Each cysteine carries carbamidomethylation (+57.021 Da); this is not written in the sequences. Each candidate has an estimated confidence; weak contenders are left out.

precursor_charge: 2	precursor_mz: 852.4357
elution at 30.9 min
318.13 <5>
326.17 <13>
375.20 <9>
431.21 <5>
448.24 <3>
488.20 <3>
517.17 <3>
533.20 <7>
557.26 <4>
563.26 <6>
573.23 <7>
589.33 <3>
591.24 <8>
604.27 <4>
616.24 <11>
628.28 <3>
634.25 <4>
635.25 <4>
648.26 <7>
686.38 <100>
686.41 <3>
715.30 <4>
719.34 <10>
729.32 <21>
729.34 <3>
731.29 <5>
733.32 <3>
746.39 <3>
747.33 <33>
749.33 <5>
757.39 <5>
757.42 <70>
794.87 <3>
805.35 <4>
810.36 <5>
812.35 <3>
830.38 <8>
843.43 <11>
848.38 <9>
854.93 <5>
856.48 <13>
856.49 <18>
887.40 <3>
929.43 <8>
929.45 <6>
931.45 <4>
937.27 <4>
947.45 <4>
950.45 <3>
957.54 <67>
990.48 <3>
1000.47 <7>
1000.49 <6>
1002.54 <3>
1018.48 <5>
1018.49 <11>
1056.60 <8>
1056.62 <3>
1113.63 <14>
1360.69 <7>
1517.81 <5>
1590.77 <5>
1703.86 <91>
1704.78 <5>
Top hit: LTESCGVTVAPTIEAR
Posterior probability: 0.99
Mods: only the fixed ones; Precursor error: +0.5 ppm; Intensity explained: 76%; Bond coverage: 11 of 15; Precursor neutral mass: 1702.857 Da; Order not fixed by the main ion series: T2-E3, T12-I13, E14-R16
Identified fragments:
m/z 686.38: y6
m/z 1703.86: p
m/z 757.42: y7
m/z 957.54: y9
m/z 747.33: b7
m/z 729.32: b7-H2O
m/z 856.49: y8
m/z 1113.63: y11
m/z 326.17: b3-H2O
m/z 843.43: p-H2O²⁺
m/z 1018.49: b10
m/z 719.34: a7
m/z 848.38: b8
m/z 375.20: y3
m/z 929.43: b9-H2O
m/z 1056.60: y10
m/z 830.38: b8-H2O
m/z 591.24: b5
m/z 648.26: b6
m/z 1360.69: y13
m/z 573.23: b5-H2O
m/z 1000.47: b10-H2O
m/z 1590.77: y15
m/z 431.21: b4
m/z 947.45: b9
m/z 589.33: y5

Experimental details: The sample is from Caulobacter vibrioides NA1000. Recorded for this sample: strain: NA1000; medium: PYE. The protease here was trypsin. MS/MS acquired on timsTOF Pro.